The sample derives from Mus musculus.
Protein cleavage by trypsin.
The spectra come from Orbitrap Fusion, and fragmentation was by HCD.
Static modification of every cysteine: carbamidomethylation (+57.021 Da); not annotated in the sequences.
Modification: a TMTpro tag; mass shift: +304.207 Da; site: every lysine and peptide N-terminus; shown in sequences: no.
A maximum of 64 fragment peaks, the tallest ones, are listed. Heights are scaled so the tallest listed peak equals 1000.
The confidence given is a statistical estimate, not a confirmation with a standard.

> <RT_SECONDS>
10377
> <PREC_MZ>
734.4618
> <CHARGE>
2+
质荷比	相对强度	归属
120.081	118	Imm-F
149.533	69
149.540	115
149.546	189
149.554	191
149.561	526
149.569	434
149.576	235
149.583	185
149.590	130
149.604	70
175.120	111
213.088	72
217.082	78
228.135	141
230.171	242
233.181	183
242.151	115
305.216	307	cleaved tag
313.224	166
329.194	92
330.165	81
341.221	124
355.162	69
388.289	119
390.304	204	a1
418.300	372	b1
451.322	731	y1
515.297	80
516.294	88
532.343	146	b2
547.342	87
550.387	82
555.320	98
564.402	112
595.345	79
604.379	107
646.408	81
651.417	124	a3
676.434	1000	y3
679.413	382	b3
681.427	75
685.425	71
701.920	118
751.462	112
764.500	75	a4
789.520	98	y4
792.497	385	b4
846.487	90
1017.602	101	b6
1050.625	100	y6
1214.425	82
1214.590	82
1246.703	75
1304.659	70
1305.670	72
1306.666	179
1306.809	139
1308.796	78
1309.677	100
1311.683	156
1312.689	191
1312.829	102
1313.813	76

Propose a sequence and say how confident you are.
#1 LNFLPQK (0.95)

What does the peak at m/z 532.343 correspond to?
It is b2 at m/z 532.343: the first 2 residues (LN), charge 1+.